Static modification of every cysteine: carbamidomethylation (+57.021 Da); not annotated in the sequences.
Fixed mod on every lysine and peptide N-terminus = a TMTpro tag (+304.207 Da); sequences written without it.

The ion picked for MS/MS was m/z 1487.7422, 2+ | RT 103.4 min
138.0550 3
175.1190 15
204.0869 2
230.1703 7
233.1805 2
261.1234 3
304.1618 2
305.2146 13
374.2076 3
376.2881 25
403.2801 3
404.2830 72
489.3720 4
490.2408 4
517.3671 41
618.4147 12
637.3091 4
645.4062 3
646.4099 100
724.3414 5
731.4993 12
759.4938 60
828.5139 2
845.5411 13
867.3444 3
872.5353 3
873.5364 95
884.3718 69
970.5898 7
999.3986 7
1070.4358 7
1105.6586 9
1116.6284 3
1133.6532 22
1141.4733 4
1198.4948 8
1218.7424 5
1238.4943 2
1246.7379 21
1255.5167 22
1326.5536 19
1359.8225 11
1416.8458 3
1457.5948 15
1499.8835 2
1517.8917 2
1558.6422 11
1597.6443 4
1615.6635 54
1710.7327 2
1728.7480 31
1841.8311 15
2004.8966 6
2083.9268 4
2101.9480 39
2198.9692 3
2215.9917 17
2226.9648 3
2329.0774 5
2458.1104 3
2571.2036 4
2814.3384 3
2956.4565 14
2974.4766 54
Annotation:
ion	m/z
y(1)	175.1190
y(2)	304.1618
y(3)	490.2408
y(4)	637.3091
y(5)	724.3414
y(6)	884.3718
y(7)	999.3986
y(8)	1070.4358
y(9)	1141.4733
y(10)	1198.4948
y(11)	1255.5167
y(12)	1326.5536
y(13)	1457.5948
y(14)	1558.6422
y(15)	1615.6635
y(16)	1728.7480
y(17)	1841.8311
y(18)	2004.8966
y(19)	2101.9480
y(20)	2215.9917
y(21)	2329.0774
y(22)	2458.1104
y(23)	2571.2036
b(1)	404.2830
b(2)	517.3671
b(3)	646.4099
b(4)	759.4938
b(5)	873.5364
b(6)	970.5898
b(7)	1133.6532
b(8)	1246.7379
b(9)	1359.8225
b(10)	1416.8458
b(11)	1517.8917
y(6)-NH3	867.3444
y(11)-NH3	1238.4943
y(15)-H2O	1597.6443
y(16)-H2O	1710.7327
y(19)-H2O	2083.9268
y(20)-NH3	2198.9692
b(7)-NH3	1116.6284
b(11)-H2O	1499.8835
a(1)	376.2881
a(2)	489.3720
a(3)	618.4147
a(4)	731.4993
a(5)	845.5411
a(7)	1105.6586
a(8)	1218.7424
parent	2974.4766
internal-PY	261.1234
internal-PYL	374.2076
cleaved tag	305.2146
Match: VIEINPYLLGTMAGGAADCSFWER (confidence 99%)
PTMs: only the fixed ones; Precursor error: +0.3 ppm; Explained intensity: 96%; Backbone bonds with an ion: 23 of 23; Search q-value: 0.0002; Organism: Rattus norvegicus; Residues the ladder does not order: none

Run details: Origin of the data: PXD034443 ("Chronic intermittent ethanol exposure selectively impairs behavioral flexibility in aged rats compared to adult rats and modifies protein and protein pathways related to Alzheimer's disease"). The sample analysed here came from Rattus norvegicus. Recorded for this sample: material: hippocampus; time: young adult (8 weeks old at start); tmt mix: ethanol gavage and water gavage rats; fraction: 11. Enzyme: trypsin. Measurements were performed with Q Exactive HF as the instrument.